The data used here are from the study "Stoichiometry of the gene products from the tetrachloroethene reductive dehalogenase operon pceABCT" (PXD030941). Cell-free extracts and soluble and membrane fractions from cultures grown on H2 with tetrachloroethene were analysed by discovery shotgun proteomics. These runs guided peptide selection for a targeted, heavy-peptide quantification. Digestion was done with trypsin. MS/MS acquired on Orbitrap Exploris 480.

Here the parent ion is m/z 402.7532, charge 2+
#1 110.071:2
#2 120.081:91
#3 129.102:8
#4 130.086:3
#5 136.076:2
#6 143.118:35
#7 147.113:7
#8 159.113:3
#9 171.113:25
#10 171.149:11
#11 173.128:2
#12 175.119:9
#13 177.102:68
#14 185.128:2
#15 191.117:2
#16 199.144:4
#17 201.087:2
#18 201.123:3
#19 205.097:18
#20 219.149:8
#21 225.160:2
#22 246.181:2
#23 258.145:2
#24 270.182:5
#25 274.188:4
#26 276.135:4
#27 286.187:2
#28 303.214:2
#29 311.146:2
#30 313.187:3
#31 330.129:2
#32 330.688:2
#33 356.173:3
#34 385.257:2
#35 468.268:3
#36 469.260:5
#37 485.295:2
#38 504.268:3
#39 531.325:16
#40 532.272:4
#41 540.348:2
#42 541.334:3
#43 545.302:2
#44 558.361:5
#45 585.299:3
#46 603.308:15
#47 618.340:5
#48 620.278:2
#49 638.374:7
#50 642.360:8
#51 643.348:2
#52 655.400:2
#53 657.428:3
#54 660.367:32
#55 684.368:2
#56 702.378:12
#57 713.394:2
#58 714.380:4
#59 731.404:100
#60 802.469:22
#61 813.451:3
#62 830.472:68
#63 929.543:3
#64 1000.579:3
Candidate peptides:
#1 FVQALVK (confidence 0.95)
PTMs: none
Elemental formula: C39H65N9O9
Calculated monoisotopic mass: 803.4905 Da
Error: +1.6 ppm
Share of listed intensity explained: 19%
Cleavages seen: 4 of 6
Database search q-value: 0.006
Measured neutral mass: 803.492 Da
Ions assigned:
* 120.081 = F immonium
* 129.102 = y(1)-18
* 130.086 = y(1)-17
* 147.113 = y(1)
* 219.149 = a(2)
* 246.181 = y(2)
* 541.334 = y(5)-17
* 558.361 = y(5)
* 657.428 = y(6)